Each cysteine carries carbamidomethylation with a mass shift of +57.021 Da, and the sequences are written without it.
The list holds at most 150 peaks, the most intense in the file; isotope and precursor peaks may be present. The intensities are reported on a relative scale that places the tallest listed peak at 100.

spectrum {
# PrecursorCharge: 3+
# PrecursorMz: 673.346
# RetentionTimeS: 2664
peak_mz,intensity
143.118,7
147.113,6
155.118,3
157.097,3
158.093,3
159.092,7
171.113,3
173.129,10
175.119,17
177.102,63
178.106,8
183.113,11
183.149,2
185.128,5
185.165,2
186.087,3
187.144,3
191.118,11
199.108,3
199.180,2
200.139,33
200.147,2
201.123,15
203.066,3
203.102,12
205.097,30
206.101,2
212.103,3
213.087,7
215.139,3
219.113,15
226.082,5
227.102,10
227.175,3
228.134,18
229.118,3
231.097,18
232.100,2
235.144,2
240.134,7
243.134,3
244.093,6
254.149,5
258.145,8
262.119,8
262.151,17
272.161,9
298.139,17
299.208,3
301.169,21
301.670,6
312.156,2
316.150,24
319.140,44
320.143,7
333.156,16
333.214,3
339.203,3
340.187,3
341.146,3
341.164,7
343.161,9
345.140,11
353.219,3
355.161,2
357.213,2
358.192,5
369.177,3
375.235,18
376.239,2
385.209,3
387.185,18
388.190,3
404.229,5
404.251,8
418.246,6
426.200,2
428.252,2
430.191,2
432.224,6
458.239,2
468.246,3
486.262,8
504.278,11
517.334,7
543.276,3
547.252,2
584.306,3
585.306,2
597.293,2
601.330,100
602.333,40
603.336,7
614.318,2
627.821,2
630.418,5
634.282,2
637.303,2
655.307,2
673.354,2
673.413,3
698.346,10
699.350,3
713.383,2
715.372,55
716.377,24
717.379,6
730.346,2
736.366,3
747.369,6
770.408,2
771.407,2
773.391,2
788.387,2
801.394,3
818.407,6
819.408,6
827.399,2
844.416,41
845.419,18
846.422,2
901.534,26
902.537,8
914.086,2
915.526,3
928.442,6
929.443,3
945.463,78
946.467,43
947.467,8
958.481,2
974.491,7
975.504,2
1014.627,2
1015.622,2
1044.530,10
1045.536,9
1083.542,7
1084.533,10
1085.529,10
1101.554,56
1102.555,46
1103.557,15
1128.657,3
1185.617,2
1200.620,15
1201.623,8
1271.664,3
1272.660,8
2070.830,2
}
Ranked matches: {"GFNIDSLAVGVTENPEISR": "99%"}
Molecular formula: C87H140N24O31
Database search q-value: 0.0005
Source protein: Acetolactate synthase small subunit (Cthe_2517, A3DIE0)
Neutral mass: 2017.016 Da
Annotation: internal AV-CO = 143.118, internal VG = 157.097, y(1)-NH3 = 158.093, internal AV = 171.113, internal SL-CO = 173.129, y(1) = 175.119, a(2) = 177.102, a(2) isotope = 178.106, internal SL-H2O = 183.113, internal LA = 185.128, internal PE-CO = 199.108, internal NI-CO = 200.139, internal SL = 201.123, internal DS = 203.066, internal TE-CO = 203.102, b(2) = 205.097, b(2) isotope = 206.101, internal NP = 212.103, internal TE-H2O = 213.087, internal EI-CO = 215.139, internal EN-H2O = 226.082, internal PE = 227.102, internal NI = 228.134, internal ID = 229.118, internal TE = 231.097, internal TE isotope = 232.100, internal GVT-H2O = 240.134, internal EI = 243.134, internal EN = 244.093, internal SLA-H2O = 254.149, internal GVT = 258.145, internal FN = 262.119, y(2) = 262.151, internal SLA = 272.161, internal IDS-H2O = 298.139, y(5)^2+ = 301.169, y(5)^2+ isotope = 301.670, internal IDS = 316.150, b(3) = 319.140, b(3) isotope = 320.143, internal PEI = 340.187, internal ENP = 341.146, internal NID = 343.161, internal TEN = 345.140, internal VGVT = 357.213, y(6)^2+ = 358.192, y(3) = 375.235, y(3) isotope = 376.239, internal DSLA = 387.185, internal DSLA isotope = 388.190, a(4) = 404.229, internal NIDS = 430.191, b(4) = 432.224, y(4)-H2O = 486.262, y(4) = 504.278, b(5) = 547.252, y(5)-NH3 = 584.306, y(5)-NH3 isotope = 585.306, y(5) = 601.330, y(5) isotope = 602.333, y(5) 2nd isotope = 603.336, y(12)-NH3^2+ = 627.821, b(6) = 634.282, y(6)-NH3 = 698.346, y(6)-NH3 isotope = 699.350, y(6) = 715.372, y(6) isotope = 716.377, y(6) 2nd isotope = 717.379, b(7)-NH3 = 730.346, b(7) = 747.369, b(8) = 818.407, b(8) isotope = 819.408, y(7) = 844.416, y(7) isotope = 845.419, y(7) 2nd isotope = 846.422, y(8)-NH3 = 928.442, y(8)-NH3 isotope = 929.443, y(8) = 945.463, y(8) isotope = 946.467, y(8) 2nd isotope = 947.467, b(10) = 974.491, y(9) = 1044.530, y(9) isotope = 1045.536, y(10)-H2O = 1083.542, y(10)-NH3 = 1084.533, y(10)-NH3 isotope = 1085.529, y(10) = 1101.554, y(10) isotope = 1102.555, y(10) 2nd isotope = 1103.557, y(11) = 1200.620, y(11) isotope = 1201.623, y(12) = 1271.664

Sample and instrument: Recorded for this sample: organism: SEM1b microbial consortium (Ruminiclostridium thermocellum, Coprothermobacter proteolyticus, Methanothermobacter thermautotrophicus and others); material: cells from culture; medium: spruce cellulose medium; time: 13 h. The peptides result from digestion with trypsin. Fragment spectra were generated by HCD and measured on Q Exactive.